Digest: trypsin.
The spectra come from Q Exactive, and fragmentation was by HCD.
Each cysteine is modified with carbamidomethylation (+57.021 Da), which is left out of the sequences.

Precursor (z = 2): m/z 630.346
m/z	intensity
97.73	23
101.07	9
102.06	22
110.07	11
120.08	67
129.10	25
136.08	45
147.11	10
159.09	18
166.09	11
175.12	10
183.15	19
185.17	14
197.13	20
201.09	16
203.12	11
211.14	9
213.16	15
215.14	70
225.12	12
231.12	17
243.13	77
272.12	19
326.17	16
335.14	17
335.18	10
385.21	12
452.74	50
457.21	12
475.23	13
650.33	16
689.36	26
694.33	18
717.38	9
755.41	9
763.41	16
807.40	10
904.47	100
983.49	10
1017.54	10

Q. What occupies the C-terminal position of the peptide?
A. Lysine (K).

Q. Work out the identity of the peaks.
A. 147.11 y1 | 335.18 y3 | 694.33 y6 | 904.47 y8 | 452.74 y8²⁺ | 243.13 b2 | 129.10 y1-H2O | 225.12 b2-H2O | 102.06 a1 | 215.14 a2 | 183.15 int LP-CO | 211.14 int LP | 326.17 int PLD | 457.21 int PLDM

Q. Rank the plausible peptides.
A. ELLPLDMIGMK [0.99]

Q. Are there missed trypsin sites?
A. No.

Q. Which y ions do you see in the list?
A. y1, y3, y6 and y8.

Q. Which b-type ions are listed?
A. b2.

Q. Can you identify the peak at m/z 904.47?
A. The peak at m/z 904.47 is the ion y8, which here means the last 8 residues (PLDMIGMK), charge 1+.